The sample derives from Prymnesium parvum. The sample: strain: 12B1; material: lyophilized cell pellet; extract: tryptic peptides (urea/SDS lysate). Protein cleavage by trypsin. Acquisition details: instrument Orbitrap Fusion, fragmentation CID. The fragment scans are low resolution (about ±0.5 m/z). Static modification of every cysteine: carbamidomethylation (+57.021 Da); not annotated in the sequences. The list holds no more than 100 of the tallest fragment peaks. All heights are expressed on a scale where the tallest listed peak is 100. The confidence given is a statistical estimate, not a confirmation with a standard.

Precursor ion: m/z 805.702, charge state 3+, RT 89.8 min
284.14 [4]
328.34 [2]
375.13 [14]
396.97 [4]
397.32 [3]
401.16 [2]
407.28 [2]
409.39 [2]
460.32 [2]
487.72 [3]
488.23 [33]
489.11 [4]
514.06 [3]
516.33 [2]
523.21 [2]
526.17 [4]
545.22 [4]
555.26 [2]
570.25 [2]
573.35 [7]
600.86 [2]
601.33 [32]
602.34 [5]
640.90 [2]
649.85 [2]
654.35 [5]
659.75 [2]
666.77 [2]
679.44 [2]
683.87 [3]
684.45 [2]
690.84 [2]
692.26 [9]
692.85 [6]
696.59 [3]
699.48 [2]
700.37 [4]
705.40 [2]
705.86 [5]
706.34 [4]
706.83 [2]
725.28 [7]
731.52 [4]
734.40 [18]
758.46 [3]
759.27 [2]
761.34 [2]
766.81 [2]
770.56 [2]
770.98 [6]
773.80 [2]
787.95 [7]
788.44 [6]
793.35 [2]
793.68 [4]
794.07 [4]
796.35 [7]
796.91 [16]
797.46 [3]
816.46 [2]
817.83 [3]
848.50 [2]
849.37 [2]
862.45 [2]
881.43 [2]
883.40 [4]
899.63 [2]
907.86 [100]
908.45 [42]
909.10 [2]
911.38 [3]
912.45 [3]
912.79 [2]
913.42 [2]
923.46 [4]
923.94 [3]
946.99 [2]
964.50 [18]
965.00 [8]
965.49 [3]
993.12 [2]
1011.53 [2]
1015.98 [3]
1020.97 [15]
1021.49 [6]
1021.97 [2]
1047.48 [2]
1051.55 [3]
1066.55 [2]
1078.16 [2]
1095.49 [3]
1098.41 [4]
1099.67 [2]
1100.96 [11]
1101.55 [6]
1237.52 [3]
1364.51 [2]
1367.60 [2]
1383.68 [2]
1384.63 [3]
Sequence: DVCLIPVSAHGTNPASAAMCGMR 99%
Modifications: only the fixed ones
Chemical formula: C98H163N31O32S4
Theoretical neutral mass: 2414.0963 Da
Explained intensity: 48%
Protein match: Glycine cleavage system P protein (AB1Y20_017002, A0AB34I7M3)
Protein positions: 607-629
Precursor neutral mass: 2414.084 Da
Peak annotations:
* 375.13 = b3
* 488.23 = b4
* 489.11 = b4 iso1
* 523.21 = y4
* 601.33 = b5
* 602.34 = b5 iso1
* 654.35 = y5
* 725.28 = y6
* 734.40 = y21+++
* 796.35 = y7
* 881.43 = b18++
* 883.40 = y8
* 907.86 = y18++
* 964.50 = y19++
* 1020.97 = y20++
* 1051.55 = y10
* 1100.96 = y21++